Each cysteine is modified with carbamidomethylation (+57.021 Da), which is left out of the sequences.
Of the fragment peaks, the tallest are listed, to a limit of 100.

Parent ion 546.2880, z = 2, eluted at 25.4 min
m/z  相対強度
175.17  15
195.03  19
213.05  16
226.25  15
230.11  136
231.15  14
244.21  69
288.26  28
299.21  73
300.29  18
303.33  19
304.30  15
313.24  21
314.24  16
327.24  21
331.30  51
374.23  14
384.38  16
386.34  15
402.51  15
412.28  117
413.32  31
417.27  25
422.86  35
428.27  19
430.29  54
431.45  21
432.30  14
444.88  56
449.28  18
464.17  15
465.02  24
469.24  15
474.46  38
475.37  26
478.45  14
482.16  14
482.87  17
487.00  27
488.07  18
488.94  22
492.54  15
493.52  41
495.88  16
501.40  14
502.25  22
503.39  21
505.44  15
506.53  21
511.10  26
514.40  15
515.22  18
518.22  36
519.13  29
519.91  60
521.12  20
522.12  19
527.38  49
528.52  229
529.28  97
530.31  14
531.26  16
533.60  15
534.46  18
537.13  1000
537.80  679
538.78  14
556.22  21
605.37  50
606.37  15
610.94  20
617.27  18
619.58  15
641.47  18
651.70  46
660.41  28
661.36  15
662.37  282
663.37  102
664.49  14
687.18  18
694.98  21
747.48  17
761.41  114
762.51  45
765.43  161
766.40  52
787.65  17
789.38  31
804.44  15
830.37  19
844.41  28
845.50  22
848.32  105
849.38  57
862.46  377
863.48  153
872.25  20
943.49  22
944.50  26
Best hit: TQTVGSTEIR
Certainty: 0.99
Formula: C44H78N14O18
Theoretical neutral mass: 1090.5619 Da
Precursor error: -0.4 ppm
Bonds covered: 7 of 9
From protein: Ciliogenesis-associated TTC17-interacting protein (CGI_10005459, K1PAC7)
Organism: Magallana gigas
Assignments:
mz,ion
230.11,b2
288.26,y2
313.24,b3-H2O
331.30,b3
412.28,b4-H2O
417.27,y3
430.29,b4
431.45,b4 iso1
518.22,y4
537.13,precursor-H2O++
556.22,b6-H2O
605.37,y5
606.37,y5 iso1
662.37,y6
663.37,y6 iso1
761.41,y7
762.51,y7 iso1
844.41,y8-H2O
862.46,y8
863.48,y8 iso1

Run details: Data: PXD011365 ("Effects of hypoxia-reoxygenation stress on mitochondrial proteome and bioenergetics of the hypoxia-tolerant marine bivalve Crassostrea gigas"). Organism(s): Magallana gigas. Recorded for this sample: material: gill mitochondria; extract: phosphoprotein-enriched mitochondrial proteins. Digestion: trypsin. Fragmentation: CID. The fragment scans are low resolution (about ±0.5 m/z).